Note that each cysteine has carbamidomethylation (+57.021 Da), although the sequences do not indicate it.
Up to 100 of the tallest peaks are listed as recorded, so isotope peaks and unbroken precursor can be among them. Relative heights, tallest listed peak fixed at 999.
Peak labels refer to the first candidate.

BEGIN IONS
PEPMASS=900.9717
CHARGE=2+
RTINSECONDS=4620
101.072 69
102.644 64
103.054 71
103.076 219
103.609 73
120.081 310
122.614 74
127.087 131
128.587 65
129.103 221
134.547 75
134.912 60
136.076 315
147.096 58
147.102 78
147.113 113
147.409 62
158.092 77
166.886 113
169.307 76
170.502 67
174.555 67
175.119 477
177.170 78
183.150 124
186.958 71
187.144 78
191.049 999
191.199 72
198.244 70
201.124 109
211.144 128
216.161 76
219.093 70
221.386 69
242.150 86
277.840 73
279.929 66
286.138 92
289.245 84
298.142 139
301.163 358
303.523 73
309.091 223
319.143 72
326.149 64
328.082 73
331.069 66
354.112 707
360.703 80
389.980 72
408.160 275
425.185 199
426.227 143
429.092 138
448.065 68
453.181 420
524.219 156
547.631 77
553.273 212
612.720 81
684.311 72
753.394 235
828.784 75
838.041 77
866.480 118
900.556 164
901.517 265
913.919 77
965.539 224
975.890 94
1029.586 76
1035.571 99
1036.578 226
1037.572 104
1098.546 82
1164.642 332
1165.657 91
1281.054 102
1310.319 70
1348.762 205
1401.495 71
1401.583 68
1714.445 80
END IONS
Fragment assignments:
m/z 175.119: y(1) +R
m/z 553.273: y(5)
m/z 753.394: y(7) +SL
m/z 866.480: y(8) +L
m/z 965.539: y(9) +V
m/z 1036.578: y(10) +A
m/z 1164.642: y(11) +Q
m/z 1348.762: y(13) +AI
m/z 191.049: b(1) +(carb)-M(ox)
m/z 354.112: b(2) +Y
m/z 453.181: b(3) +V
m/z 524.219: b(4) +A
m/z 158.092: y(1)-NH3
m/z 301.163: y(3)-H2O
m/z 425.185: a(3)
m/z 201.124: int LS
m/z 242.150: int IQ
m/z 101.072: imm Q
m/z 136.076: imm Y
Top candidate: (carb)-M(ox)YVAIQAVLSLYASGR (99%)
Error: +2.7 ppm
Backbone bonds with an ion: 11 of 15
Order not fixed by the main ion series: S10-L11, Y12-G15

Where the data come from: The biological source of the sample is Homo sapiens. The sample: clinical group: histologically normal; time: adult; material: monocytes; extract: SDS-PAGE gel protein fractionation; method: gel fractionation, LTQ Orbitrap Velos; fraction: 13. Which fragmentation method? HCD.